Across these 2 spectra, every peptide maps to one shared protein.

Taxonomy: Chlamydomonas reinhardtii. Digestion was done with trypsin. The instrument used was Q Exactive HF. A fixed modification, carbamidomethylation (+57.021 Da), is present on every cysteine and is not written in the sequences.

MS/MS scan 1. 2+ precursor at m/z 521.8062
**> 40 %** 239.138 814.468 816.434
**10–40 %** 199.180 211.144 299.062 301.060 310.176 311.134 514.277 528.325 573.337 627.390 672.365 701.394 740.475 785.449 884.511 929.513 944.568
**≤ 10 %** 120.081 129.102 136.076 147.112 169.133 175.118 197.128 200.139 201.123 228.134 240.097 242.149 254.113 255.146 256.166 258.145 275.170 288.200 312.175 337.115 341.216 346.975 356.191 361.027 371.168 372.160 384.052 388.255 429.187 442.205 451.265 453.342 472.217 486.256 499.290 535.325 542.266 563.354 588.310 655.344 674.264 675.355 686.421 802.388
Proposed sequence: LIGWGQIQK
Certainty: confident, 99%
Peak labels:
y1-H2O+ 129.10
y1+ 147.11
a2+ 199.18
y2-NH3+ 258.15
y2+ 275.17
y3+ 388.26
int GWGQ 429.19
y4-NH3+ 499.29
y5+ 573.34
y7+ 816.43
y8+ 929.51

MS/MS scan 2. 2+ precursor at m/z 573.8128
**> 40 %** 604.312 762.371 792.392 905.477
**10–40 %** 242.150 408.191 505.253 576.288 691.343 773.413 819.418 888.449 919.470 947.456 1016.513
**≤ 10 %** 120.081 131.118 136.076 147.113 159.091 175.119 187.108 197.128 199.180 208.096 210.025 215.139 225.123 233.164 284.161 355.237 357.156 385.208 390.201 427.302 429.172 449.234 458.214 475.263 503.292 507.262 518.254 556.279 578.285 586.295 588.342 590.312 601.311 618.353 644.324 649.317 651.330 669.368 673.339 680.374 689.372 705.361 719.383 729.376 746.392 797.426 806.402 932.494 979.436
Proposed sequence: LQLTSPVCTK
Certainty: confident, 99%
Peak labels:
y1+ 147.11
int PV 197.13
int LT 215.14
b2-NH3+ 225.12
b2+ 242.15
int SPV 284.16
b3+ 355.24
int PVC 357.16
int TSPV 385.21
y3+ 408.19
y4+ 507.26
y5+ 604.31
y6-H2O+ 673.34
y6+ 691.34
y7+ 792.39
y8-NH3+ 888.45
y8+ 905.48
y9-NH3+ 1016.51

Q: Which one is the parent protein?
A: Elongation factor Tu, chloroplastic (CHLRE_02g098450v5, A8I232).

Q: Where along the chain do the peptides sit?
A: LQLTSPVCTK (418-427), LIGWGQIQK (444-452).

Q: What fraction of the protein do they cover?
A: Out of 462 residues, 19; that is 4%.